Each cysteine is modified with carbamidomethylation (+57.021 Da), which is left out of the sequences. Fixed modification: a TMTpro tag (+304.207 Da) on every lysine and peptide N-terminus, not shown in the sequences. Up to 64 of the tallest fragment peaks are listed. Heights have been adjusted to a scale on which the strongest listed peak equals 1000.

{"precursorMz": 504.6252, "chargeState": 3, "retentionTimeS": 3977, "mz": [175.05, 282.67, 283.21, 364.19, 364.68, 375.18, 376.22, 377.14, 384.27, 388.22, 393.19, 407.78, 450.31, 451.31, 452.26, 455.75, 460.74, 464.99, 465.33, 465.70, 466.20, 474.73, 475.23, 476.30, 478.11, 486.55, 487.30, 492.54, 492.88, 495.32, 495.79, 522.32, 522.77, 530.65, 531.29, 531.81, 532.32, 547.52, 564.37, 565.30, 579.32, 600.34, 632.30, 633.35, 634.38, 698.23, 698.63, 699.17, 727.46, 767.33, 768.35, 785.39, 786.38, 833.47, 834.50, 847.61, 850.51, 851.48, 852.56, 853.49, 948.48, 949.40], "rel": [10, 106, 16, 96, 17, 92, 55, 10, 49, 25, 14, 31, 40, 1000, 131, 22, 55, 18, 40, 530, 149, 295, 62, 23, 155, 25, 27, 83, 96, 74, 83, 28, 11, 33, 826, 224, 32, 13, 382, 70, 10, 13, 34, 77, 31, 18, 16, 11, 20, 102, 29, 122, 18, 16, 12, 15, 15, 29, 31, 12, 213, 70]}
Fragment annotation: 451.31 y1 +K; 564.37 y2 +L; 282.67 y2^2; 727.46 y3 +Y; 364.19 y3^2; 407.78 y4^2 +S; 785.39 b4; 948.48 b5 +Y; 474.73 b5^2; 531.29 b6^2 +L; 767.33 b4-H2O; 384.27 b4-H2O^2; 465.70 b5-H2O^2; 522.32 b6-H2O^2; 452.26 y1+i; 565.30 y2+i; 768.35 b4-H2O+i; 786.38 b4+i; 949.40 b5+i
Interpretation: EYTSYLK
Estimated probability: 0.95
Other contenders: none close
Modified residues: only the fixed ones
Molecular formula: C58[13C]14H112N10[15N]4O20
Calculated monoisotopic mass: 1510.8528 Da
Precursor mass error: +0.6 ppm
Explained intensity: 69%
Bond coverage: 4 of 6
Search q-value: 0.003
Protein match: DUF8094 domain-containing protein (KY5_2277, A0A291Q727)
Taxon: Streptomyces formicae
Measured neutral mass: 1510.854 Da
Residues the ladder does not order: E1-T3

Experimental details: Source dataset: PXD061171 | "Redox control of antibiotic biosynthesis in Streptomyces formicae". The sample was prepared from Streptomyces formicae. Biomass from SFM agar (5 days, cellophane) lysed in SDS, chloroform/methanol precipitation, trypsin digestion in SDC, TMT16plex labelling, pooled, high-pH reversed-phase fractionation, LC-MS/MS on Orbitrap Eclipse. Protein digestion was performed with trypsin. Acquisition details: instrument Orbitrap Eclipse, fragmentation CID. Fragment m/z values are accurate only to about 0.5.